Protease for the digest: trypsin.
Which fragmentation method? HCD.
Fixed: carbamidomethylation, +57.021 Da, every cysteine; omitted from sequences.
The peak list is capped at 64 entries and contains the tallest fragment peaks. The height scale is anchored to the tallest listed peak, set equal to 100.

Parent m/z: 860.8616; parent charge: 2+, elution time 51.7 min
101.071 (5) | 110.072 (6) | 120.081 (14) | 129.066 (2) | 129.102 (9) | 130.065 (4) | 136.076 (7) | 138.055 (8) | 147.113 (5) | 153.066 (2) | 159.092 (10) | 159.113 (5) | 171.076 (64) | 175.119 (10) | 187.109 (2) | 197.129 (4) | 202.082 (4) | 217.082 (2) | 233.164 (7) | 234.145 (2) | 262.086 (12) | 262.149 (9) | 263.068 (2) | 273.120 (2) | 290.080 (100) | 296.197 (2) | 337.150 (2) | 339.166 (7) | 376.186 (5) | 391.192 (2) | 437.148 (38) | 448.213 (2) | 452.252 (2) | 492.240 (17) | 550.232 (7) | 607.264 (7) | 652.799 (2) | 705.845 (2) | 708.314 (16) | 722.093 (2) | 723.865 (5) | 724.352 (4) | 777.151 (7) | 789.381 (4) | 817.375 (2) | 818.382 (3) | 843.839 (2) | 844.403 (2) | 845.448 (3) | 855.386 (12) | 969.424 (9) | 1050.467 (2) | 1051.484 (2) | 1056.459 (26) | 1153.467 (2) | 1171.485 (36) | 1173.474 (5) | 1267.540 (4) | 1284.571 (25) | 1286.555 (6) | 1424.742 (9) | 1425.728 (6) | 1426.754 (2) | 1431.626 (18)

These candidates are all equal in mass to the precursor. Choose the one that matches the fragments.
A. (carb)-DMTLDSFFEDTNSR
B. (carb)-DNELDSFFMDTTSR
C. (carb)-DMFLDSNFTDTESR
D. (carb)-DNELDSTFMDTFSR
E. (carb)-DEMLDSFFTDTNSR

C. b and y ions matched: 4 for A, 2 for B, 15 for C, 2 for D and 2 for E.

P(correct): 0.99
Marked peaks: 120.081 imm. F, 175.119 y1, 202.082 internal-SN, 217.082 internal-TD, 262.086 a2, 262.149 y2, 290.080 b2, 376.186 internal-FLD, 391.192 y3, 437.148 b3, 492.240 y4, 550.232 b4, 607.264 y5, 708.314 y6, 855.386 y7, 969.424 y8, 1056.459 y9, 1153.467 y10-H2O, 1171.485 y10, 1267.540 y11-NH3, 1284.571 y11, 1431.626 y12